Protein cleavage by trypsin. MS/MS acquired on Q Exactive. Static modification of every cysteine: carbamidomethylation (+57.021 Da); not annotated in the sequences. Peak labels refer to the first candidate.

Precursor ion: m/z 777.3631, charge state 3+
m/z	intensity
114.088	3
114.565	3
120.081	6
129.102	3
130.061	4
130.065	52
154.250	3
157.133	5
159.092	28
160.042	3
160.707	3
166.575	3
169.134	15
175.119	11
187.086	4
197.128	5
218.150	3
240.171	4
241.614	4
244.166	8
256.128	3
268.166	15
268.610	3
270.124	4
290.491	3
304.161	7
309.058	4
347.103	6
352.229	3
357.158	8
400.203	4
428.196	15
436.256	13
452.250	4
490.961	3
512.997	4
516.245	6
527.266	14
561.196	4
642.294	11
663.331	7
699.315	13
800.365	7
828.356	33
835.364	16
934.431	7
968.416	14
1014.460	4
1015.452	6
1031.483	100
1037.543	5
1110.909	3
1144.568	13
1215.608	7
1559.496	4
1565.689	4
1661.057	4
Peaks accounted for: y8 at 1031.483 | b7 at 828.356 | Imm-W at 159.092 | y6 at 835.364 | b3 at 428.196 | b2 at 268.166 | internal PV-CO at 169.134 | b4 at 527.266 | b6 at 699.315 | y9 at 1144.568 | y1 at 175.119 | b5 at 642.294 | internal PVC at 357.158 | y2 at 304.161 | y7 at 934.431 | y10 at 1215.608 | a7 at 800.365 | y8++ at 516.245 | internal PV at 197.128 | y8-NH3 at 1014.460 | a2 at 240.171 | a3 at 400.203
Hits:
* (+26)-IQCVDGEWTALPVCIEEER, 90%
Precursor mass error: -1.9 ppm
Intensity explained: 62%
Bonds covered: 13 of 18
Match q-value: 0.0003
Order not shown by the fragments: I1-Q2, W8-T9, C14-E17